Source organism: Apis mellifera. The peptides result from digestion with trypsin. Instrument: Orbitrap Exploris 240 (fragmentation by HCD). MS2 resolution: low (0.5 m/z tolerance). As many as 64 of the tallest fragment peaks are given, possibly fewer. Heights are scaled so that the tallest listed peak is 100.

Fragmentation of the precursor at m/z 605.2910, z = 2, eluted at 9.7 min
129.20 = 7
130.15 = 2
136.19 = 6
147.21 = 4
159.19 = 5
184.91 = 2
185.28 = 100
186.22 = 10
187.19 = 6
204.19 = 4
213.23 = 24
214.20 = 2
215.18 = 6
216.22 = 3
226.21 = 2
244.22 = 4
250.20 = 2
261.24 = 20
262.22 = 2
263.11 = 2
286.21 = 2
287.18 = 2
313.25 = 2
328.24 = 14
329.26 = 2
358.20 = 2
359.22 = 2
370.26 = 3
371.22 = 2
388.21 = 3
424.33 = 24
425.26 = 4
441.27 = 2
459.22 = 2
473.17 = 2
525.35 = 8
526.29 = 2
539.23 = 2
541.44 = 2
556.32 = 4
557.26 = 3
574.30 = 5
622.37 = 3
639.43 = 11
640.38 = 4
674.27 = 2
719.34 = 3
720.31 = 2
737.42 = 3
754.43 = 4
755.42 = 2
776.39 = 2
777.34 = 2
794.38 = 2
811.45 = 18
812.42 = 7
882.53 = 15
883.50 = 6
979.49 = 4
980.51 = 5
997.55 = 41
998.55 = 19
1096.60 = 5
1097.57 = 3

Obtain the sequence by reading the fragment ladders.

For precursor m/z 605.2910 and charge 2+: neutral mass 1208.567 Da.

The y series is read from the C-terminus and starts from water plus a proton (19.018):
y1 147.21: +128.19 = K/Q
y2 204.19: +56.98 = G
y3 261.24: +57.05 = G
y4 424.33: +163.09 = Y
y5 525.35: +101.02 = T
y6 639.43: +114.08 = N
y7 754.43: +115.00 = D
y8 811.45: +57.02 = G
y9 882.53: +71.08 = A
y10 997.55: +115.02 = D
y11 1096.60: +99.05 = V
From the final y ion to the full peptide (MH+): 112.97 = L/I

b series, read from the N-terminus, beginning at a proton (1.007):
b2 213.23: +212.22 = a gap that could be D + P, or L/I + V
b3 328.24: +115.01 = D

Assigned peptide LVDAGDNTYGGK, theoretical mass 1208.567 Da. These steps cannot tell L from I or K from Q.

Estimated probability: 99%
Peak annotations:
ion	m/z
y1	147.21
y2	204.19
y3	261.24
y4	424.33
y5	525.35
y6	639.43
y7	754.43
y8	811.45
y9	882.53
y10	997.55
y11	1096.60
b2	213.23
b3	328.24
y1-H2O	129.20
y3-NH3	244.22
y6-NH3	622.37
y7-NH3	737.42
y8-NH3	794.38
y10-H2O	979.49
y10-NH3	980.51
a2	185.28
immonium Y	136.19
y4 isotope	425.26
y5 isotope	526.29
y6 isotope	640.38
y7 isotope	755.42
y8 isotope	812.42
y9 isotope	883.50
y10 isotope	998.55
y11 isotope	1097.57